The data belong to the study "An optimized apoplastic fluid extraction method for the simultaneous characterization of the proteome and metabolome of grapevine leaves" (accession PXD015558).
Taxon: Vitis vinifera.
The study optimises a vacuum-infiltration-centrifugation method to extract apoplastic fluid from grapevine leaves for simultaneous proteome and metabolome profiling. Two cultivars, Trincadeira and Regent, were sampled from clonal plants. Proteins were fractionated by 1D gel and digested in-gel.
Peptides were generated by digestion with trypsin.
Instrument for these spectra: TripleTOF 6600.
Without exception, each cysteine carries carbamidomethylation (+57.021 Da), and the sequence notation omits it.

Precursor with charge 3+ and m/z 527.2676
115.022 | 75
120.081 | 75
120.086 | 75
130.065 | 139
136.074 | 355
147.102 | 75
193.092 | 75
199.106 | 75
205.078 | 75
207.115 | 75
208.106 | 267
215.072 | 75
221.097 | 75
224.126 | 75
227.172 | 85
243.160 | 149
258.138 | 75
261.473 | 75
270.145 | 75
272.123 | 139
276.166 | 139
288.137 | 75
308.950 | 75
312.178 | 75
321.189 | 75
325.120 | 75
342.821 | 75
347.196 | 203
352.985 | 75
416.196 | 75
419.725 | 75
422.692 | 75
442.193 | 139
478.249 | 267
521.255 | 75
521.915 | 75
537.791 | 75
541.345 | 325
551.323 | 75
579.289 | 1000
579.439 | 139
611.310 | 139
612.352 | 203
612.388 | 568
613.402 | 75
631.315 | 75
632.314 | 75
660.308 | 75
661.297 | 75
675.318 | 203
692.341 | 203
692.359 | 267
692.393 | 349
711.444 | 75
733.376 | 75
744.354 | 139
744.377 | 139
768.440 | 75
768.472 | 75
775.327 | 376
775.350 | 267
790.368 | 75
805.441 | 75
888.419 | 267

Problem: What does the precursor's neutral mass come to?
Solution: 1578.781 Da, from (m/z − 1.00728) × 3.

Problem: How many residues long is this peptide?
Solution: It contains 14 residues.

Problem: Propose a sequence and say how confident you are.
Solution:
#1 NKVSCADILTMATR (confident)

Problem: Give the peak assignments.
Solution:
- 579.289: y5+
- 692.393: y6+
- 478.249: y4+
- 775.350: b7+
- 888.419: b8+
- 347.196: y3+
- 276.166: y2+
- 521.255: precursor-H2O+++
- 632.314: a6+
- 660.308: b6+
- 733.376: y13++
- 805.441: y7+